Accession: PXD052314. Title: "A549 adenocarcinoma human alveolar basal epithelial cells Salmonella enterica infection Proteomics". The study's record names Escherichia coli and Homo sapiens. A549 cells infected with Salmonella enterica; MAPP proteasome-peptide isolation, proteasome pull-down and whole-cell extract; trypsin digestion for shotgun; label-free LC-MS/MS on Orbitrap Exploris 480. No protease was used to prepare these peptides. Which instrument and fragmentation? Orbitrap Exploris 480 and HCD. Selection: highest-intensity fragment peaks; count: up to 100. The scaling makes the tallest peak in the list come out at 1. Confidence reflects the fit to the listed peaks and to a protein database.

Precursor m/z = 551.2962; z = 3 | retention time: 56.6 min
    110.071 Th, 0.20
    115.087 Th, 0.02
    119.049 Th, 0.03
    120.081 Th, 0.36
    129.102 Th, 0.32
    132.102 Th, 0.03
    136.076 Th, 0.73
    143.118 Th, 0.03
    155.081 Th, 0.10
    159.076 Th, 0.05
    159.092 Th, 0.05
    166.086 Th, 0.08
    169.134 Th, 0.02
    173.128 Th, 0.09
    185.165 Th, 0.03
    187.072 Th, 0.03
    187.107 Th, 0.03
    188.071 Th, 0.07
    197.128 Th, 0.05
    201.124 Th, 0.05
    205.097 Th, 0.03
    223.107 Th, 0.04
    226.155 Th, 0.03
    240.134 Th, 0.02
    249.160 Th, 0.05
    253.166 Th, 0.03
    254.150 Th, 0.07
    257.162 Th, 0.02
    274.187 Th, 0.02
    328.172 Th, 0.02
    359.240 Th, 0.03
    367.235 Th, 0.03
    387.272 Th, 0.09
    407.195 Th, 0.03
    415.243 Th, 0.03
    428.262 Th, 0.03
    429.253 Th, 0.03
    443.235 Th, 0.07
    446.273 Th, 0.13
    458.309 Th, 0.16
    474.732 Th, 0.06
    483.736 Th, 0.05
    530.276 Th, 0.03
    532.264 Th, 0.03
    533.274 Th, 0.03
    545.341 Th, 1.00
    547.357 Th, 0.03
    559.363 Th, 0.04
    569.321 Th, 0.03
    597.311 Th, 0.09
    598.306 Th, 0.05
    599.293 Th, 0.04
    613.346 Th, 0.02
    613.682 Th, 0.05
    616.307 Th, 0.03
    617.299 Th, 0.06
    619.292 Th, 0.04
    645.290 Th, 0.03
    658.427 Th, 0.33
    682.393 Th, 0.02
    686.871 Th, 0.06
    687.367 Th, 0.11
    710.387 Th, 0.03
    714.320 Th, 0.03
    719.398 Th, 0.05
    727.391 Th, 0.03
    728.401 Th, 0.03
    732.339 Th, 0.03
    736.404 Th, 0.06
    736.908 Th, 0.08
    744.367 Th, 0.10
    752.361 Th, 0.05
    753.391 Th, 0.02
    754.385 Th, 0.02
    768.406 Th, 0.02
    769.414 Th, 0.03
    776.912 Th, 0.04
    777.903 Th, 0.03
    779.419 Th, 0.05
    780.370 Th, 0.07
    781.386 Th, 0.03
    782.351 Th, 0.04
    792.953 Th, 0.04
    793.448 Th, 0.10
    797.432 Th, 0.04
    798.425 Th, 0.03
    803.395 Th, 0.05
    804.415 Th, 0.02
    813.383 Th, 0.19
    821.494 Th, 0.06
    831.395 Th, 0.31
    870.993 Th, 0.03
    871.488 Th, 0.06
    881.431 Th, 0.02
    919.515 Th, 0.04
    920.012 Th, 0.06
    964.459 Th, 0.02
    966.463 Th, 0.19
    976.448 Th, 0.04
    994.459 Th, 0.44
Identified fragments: Y immonium 136.076; int AS 159.076; int IS-CO 173.128; a2 187.107; int IS 201.124; y2-NH3 257.162; y2 274.187; y3 387.272; b9-H2O^2 407.195; int SALR 428.262; y4 458.309; y5 545.341; b6 616.307; y6 658.427; y14-H2O^2 710.387; y14^2 719.398; b8 744.367; y15-NH3^2 768.406; y15^2 776.912; b9-H2O 813.383; y7 821.494; b9 831.395; a10 966.463; b10-H2O 976.448; b10 994.459
Best candidate: VDSRASAGSYISALRV (99%)
Modified residues: none | Molecular formula: C70H118N22O24 | Calculated monoisotopic mass: 1650.8689 Da | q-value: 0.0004 | Protein match: Proteasome subunit beta type-8 (PSMB8, P28062) | Residues: 88-103 | Measured neutral mass: 1650.867 Da | Residues whose order the peaks leave open: S3-S6, A7-G8, R15-V16